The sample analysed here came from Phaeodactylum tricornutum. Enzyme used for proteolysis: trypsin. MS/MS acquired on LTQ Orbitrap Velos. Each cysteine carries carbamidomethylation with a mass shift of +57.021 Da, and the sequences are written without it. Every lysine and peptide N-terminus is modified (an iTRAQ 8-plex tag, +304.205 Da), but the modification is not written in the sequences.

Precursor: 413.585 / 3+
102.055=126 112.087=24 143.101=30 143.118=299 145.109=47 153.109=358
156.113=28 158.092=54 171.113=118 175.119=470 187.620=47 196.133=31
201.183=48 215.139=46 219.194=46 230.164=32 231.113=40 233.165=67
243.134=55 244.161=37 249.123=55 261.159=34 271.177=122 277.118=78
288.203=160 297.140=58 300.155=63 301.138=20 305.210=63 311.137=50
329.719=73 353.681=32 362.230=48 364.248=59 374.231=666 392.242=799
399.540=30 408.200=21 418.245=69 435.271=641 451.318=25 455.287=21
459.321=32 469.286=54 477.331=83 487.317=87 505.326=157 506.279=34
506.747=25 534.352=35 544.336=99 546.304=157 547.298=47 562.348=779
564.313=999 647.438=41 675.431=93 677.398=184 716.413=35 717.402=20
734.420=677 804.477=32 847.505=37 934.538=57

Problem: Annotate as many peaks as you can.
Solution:
* 102.055 = immonium E
* 112.087 = immonium R-NH3
* 143.118 = internal LG-CO
* 158.092 = y1-NH3
* 171.113 = internal LG
* 175.119 = y1
* 215.139 = internal LE-CO
* 233.165 = internal FL-CO
* 243.134 = internal LE
* 249.123 = internal EF-CO
* 261.159 = internal FL
* 271.177 = y2-NH3
* 277.118 = internal EF
* 288.203 = y2
* 300.155 = internal GLE
* 305.210 = intact tag
* 364.248 = a1
* 392.242 = b1
* 418.245 = y3-NH3
* 435.271 = y3
* 477.331 = a2
* 487.317 = b2-H2O
* 505.326 = b2
* 534.352 = a3
* 544.336 = b3-H2O
* 546.304 = y4-H2O
* 562.348 = b3
* 564.313 = y4
* 647.438 = a4
* 675.431 = b4
* 677.398 = y5
* 716.413 = y6-H2O
* 734.420 = y6
* 804.477 = b5
* 847.505 = y7

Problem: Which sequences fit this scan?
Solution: SLGLEFLR [99%]

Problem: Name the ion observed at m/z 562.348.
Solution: It is b3 at m/z 562.348: the first 3 residues (SLG), charge 1+.

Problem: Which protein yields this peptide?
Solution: Uncharacterized protein (PTTT1_LOCUS21176, A0A8J9S4J6), residues 539 to 546.

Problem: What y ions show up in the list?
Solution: y1, y2, y3, y4, y5, y6 and y7.